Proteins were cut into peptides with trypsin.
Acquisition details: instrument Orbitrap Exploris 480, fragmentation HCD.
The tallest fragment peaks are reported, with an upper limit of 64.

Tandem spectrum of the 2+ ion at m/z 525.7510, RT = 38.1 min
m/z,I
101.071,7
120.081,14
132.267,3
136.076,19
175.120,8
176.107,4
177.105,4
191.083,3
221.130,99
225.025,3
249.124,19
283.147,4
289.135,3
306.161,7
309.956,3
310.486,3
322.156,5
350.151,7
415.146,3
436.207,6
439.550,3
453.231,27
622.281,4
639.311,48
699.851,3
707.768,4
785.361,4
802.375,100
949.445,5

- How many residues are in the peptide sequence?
  A total of 7 residues.

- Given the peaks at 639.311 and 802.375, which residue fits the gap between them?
  The distance between the peaks is 163.064, which fits the residue mass of tyrosine (Y), 163.063.

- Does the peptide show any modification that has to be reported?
  No, none to report.

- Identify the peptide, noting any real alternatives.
  TFYWFMR - 99%

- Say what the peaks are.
  m/z 175.120: y1+
m/z 306.161: y2+
m/z 453.231: y3+
m/z 639.311: y4+
m/z 802.375: y5+
m/z 949.445: y6+
m/z 249.124: b2+
m/z 289.135: y2-NH3+
m/z 436.207: y3-NH3+
m/z 622.281: y4-NH3+
m/z 221.130: a2+
m/z 322.156: int YW-CO
m/z 350.151: int YW
m/z 120.081: immonium F
m/z 136.076: immonium Y

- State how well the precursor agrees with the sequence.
  Calculated m/z 525.7469 implies an error of +7.7 ppm.